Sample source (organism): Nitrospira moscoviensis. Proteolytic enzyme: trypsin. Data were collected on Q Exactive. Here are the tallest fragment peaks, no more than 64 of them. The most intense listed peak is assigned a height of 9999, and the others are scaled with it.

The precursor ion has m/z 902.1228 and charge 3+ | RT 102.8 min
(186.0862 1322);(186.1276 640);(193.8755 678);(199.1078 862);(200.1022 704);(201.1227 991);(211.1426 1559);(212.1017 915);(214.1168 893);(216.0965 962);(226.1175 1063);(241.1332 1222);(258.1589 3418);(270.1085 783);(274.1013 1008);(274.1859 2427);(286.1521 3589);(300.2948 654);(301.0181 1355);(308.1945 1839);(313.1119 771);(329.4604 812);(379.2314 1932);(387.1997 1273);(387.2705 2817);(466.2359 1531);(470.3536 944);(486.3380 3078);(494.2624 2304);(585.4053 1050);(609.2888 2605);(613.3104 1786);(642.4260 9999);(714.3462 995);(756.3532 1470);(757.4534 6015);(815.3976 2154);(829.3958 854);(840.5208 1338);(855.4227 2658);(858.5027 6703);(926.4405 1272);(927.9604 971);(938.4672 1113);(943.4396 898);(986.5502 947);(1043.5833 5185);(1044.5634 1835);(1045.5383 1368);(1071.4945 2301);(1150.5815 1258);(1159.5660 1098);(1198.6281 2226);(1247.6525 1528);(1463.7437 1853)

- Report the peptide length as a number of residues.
  A total of 25 residues.

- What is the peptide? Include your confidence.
  WVTPPLADDFVTDGFGQTN[Deamidated]GVVIVR
ID confidence: 99%

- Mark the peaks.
  186.0862  internal GQ
199.1078  internal TP
201.1227  internal VT
211.1426  internal PL
258.1589  a2
274.1013  internal TDG
274.1859  y2
286.1521  b2
308.1945  internal PPL
379.2314  y7++
387.1997  b3
387.2705  y3
466.2359  b4-H2O
486.3380  y4
585.4053  y5
609.2888  internal PPLADD
642.4260  y6
757.4534  y7
858.5027  y8
986.5502  y9
1043.5833  y10
1150.5815  y22-H2O++
1159.5660  y22++
1247.6525  y12
1463.7437  y14

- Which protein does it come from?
  Putative Glycosyl hydrolase, family 13 (NITMOv2_1022, A0A0K2G9C5), residues 100 to 124.